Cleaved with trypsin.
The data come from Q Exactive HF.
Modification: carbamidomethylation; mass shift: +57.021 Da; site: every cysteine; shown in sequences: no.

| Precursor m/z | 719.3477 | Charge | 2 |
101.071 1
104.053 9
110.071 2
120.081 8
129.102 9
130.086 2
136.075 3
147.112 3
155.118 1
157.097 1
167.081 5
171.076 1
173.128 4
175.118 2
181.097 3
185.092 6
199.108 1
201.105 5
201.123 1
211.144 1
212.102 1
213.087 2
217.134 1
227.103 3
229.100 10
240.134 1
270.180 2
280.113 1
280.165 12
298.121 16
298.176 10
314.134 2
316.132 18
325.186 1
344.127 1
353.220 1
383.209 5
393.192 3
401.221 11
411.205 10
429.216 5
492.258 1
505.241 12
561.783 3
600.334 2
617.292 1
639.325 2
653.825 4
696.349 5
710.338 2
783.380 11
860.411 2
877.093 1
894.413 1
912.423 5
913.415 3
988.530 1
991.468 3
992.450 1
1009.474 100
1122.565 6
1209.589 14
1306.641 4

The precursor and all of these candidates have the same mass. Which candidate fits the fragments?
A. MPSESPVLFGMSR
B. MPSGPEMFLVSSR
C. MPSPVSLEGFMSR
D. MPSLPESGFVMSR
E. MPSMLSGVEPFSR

Option D, MPSLPESGFVMSR. Per candidate, the matched b and y ions number 9 for A, 8 for B, 9 for C, 17 for D and 8 for E.

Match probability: 99%
Fragment annotation:
y1: 175.118
y3: 393.192
y4: 492.258
y5: 639.325
y6: 696.349
y7: 783.380
y8: 912.423
y9: 1009.474
y9++: 505.241
y10: 1122.565
y10++: 561.783
y11: 1209.589
y12: 1306.641
y12++: 653.825
b2: 229.100
b3: 316.132
b4: 429.216
y8-H2O: 894.413
y9-H2O: 991.468
y9-NH3: 992.450
b3-H2O: 298.121
b4-H2O: 411.205
a2: 201.105
a4: 401.221
parent-H2O++: 710.338
int PS-CO: 157.097
int PS-H2O: 167.081
int SL-CO: 173.128
int PS: 185.092
int PE-CO: 199.108
int SL: 201.123
int LP: 211.144
int PE: 227.103
int PSL-H2O: 280.165
int PSL: 298.176
int PES: 314.134
int PESGFV: 617.292
Imm-M: 104.053
Imm-F: 120.081